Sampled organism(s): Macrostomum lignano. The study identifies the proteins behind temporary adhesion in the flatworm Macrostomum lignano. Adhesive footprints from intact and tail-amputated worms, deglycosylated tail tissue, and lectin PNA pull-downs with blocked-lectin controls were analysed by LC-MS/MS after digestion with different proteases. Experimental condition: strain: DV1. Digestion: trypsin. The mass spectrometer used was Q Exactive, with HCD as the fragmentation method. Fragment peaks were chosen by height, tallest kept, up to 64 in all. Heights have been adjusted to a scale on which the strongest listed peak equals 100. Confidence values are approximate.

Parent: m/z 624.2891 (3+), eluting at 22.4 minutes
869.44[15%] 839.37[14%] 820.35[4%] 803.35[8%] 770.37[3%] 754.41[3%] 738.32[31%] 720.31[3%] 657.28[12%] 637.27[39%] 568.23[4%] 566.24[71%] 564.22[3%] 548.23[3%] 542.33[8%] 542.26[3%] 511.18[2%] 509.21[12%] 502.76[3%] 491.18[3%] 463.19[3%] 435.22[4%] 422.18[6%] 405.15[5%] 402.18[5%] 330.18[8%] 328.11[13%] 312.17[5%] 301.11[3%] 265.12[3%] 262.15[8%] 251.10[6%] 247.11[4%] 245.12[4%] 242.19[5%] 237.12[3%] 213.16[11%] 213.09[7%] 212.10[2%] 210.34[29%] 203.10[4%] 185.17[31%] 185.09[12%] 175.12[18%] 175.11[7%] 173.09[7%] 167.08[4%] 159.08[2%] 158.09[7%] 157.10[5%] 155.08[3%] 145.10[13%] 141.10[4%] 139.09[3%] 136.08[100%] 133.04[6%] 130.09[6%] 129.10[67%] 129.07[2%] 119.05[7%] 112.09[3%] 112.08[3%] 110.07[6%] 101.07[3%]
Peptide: VLKGGSPDDYTTAGSC(cam)SR (0.99)
Modifications: carbamidomethylation on C16; Chemical formula: C76H123N23O30S; Theoretical neutral mass: 1869.8527 Da; Intensity explained: 73%; Residues the ladder does not order: V1-L2, K3-S6, P7-D8
Explained peaks: 101.07: internal AG-CO, 112.09: immonium R-NH3, 129.07: internal AG, 133.04: immonium C(cam), 136.08: immonium Y, 145.10: internal TA-CO, 155.08: internal TA-H2O, 157.10: internal SP-CO, 158.09: y1-NH3, 167.08: internal SP-H2O, 173.09: internal TA, 175.11: internal TT-CO, 175.12: y1, 185.09: internal SP, 185.17: a2, 203.10: internal TT, 213.09: internal PD, 213.16: b2, 237.12: internal YT-CO, 242.19: internal LK, 245.12: y2-NH3, 247.11: internal YT-H2O, 262.15: y2, 265.12: internal YT, 328.11: internal PDD, 330.18: internal KGGS, 405.15: y3-NH3, 422.18: y3, 435.22: b9++, 491.18: internal PDDY, 509.21: y4, 542.33: b6, 548.23: y5-H2O, 566.24: y5, 637.27: y6, 720.31: y7-H2O, 738.32: y7, 754.41: b8, 839.37: y8, 869.44: b9